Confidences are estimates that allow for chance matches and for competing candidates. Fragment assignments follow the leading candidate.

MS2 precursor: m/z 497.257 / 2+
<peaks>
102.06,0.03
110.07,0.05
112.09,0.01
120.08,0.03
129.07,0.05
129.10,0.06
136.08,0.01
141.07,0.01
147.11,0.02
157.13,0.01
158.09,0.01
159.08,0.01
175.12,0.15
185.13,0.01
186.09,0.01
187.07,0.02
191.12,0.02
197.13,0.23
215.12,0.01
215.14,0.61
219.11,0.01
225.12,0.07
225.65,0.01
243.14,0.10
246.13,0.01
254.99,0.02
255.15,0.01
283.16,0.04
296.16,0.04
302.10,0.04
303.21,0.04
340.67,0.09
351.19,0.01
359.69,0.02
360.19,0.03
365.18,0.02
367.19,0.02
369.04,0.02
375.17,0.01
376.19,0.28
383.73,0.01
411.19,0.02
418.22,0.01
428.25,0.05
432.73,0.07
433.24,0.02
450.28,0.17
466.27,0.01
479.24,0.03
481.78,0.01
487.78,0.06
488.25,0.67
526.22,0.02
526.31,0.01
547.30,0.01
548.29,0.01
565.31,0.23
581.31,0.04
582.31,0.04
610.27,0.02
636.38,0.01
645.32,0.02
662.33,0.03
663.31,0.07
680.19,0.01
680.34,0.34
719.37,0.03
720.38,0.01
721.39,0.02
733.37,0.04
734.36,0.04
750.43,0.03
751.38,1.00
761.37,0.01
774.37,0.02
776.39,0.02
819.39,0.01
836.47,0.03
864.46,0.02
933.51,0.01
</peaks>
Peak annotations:
175.12: y1 +R
303.21: y2 +K
450.28: y3 +F
565.31: y4 +D
283.16: y4 2+
680.34: y5 +D
340.67: y5 2+
751.38: y6 +A
376.19: y6 2+
864.46: y7 +I
432.73: y7 2+
243.14: b2 +EI
819.39: b7
158.09: y1-NH3
547.30: y4-H2O
548.29: y4-NH3
662.33: y5-H2O
663.31: y5-NH3
733.37: y6-H2O
734.36: y6-NH3
367.19: y6-H2O 2+
225.12: b2-H2O
296.16: b3-H2O
411.19: b4-H2O
526.22: b5-H2O
102.06: a1
215.14: a2
488.25: prec-H2O 2+
157.13: int(IA-CO)
159.08: int(AD-CO)
185.13: int(IA)
187.07: int(AD)
302.10: int(ADD)
112.09: imm. R-NH3
120.08: imm. F
Candidate sequences:
* EIADDFKR, probability 99%
Modified residues: none | Molecular formula: C43H68N12O15 | Intensity explained: 78% | Bond coverage: 7 of 7 | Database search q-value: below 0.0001 | From protein: HD domain/sensory box protein (DVU_1020, Q72DA9) | Protein positions: 364-371 | Neutral mass: 992.499 Da | Order taken from the database: none

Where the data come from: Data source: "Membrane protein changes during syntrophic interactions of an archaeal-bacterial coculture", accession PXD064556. Organisms in this study: Nitratidesulfovibrio vulgaris str. Hildenborough and Methanococcus maripaludis S2. Sample details: material: whole cells; medium: CCMA medium, anaerobic, 37 °C; time: stationary phase. Peptides were generated by digestion with trypsin. Fragment spectra were generated by HCD and measured on Orbitrap Exploris 480.